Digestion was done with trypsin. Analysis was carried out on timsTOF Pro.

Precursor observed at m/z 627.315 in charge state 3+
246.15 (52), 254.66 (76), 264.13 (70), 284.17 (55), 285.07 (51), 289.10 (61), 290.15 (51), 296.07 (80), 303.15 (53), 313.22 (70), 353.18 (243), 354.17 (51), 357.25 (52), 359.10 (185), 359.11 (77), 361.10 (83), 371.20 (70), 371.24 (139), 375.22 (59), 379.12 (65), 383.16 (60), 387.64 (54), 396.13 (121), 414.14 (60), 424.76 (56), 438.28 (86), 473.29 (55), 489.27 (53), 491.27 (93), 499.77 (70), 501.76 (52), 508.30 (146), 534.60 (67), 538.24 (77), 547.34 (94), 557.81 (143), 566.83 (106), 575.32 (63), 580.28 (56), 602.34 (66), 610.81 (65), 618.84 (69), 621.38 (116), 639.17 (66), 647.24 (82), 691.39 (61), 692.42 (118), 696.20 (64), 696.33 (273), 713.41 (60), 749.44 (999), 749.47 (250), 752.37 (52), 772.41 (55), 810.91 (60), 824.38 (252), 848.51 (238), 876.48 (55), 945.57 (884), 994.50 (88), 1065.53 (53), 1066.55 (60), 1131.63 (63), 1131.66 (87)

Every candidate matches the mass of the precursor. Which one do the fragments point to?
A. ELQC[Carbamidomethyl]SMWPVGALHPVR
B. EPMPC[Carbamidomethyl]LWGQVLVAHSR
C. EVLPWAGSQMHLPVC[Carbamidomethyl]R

Option A.

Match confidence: almost certain
Identified fragments: [(749.44, "y7"), (945.57, "y9"), (353.18, "b3-H2O"), (848.51, "y8"), (508.30, "y4"), (557.81, "y10-NH3++"), (371.24, "y3"), (692.42, "y6"), (621.38, "y5"), (491.27, "y4-NH3"), (254.66, "y4++"), (1131.63, "y10"), (289.10, "int QC[Carbamidomethyl]"), (375.22, "y7++"), (424.76, "y8++"), (473.29, "y9++"), (354.17, "b3-NH3")]